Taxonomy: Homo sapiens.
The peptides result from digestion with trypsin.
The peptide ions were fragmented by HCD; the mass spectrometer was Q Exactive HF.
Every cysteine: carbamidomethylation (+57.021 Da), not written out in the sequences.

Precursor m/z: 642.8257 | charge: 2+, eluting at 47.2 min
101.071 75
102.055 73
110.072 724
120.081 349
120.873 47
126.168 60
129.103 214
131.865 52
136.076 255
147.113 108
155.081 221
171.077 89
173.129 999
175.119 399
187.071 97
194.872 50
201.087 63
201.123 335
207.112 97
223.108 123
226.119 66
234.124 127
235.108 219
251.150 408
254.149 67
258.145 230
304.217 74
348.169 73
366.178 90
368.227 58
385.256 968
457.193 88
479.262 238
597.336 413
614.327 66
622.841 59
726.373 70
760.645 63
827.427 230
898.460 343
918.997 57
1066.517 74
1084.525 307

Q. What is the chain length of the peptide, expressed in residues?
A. 12 residues.

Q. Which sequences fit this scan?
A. SLGEATEPDPLR - 99%

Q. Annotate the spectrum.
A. 102.055: Imm-E | 173.129: a2 | 175.119: y1 | 187.071: internal-GE | 201.087: internal-EA | 201.123: b2 | 258.145: b3 | 368.227: y3-NH3 | 385.256: y3 | 597.336: y5 | 726.373: y6 | 827.427: y7 | 898.460: y8 | 1066.517: y10-H2O | 1084.525: y10

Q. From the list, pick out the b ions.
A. b2 and b3.